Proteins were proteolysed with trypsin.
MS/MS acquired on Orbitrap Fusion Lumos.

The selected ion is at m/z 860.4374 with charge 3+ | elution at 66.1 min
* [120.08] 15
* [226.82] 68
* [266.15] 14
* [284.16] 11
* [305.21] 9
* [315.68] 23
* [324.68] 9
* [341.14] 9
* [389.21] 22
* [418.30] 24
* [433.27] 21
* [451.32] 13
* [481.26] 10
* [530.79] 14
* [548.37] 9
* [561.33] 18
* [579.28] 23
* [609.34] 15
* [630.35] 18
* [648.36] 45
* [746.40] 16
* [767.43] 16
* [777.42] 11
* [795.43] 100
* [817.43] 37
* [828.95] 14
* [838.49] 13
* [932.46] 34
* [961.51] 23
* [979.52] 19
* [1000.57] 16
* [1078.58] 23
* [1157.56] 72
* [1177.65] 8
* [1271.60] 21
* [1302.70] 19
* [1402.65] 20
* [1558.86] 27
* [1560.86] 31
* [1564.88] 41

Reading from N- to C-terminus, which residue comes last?
R, that is, arginine.

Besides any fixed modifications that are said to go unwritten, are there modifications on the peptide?
Yes. Modification(s): a TMTpro tag on the N-terminus.

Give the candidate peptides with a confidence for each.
{"(+304.21)-QQSFPSVVMNPQDAHSAYIR": 0.99}

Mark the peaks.
mz,ion
795.43,b4
1157.56,y10
648.36,b3
817.43,y7
932.46,y8
1078.58,b7
961.51,b6-H2O
579.28,y10 2+
1271.60,y11
433.27,b1
1402.65,y12
979.52,b6
561.33,b2
630.35,b3-H2O
746.40,y6
767.43,a4
120.08,Imm-F
609.34,y5
266.15,internal-PSV-H2O
777.42,b4-H2O
284.16,internal-PSV
341.14,internal-PQD
305.21,intact tag
1177.65,b8

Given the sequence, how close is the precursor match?
m/z calculated: 860.4380. Resulting error: -0.7 ppm.

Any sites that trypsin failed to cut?
There are none.

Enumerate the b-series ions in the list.
b1, b2, b3, b4, b6, b7 and b8.

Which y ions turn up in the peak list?
y5, y6, y7, y8, y10, y11 and y12.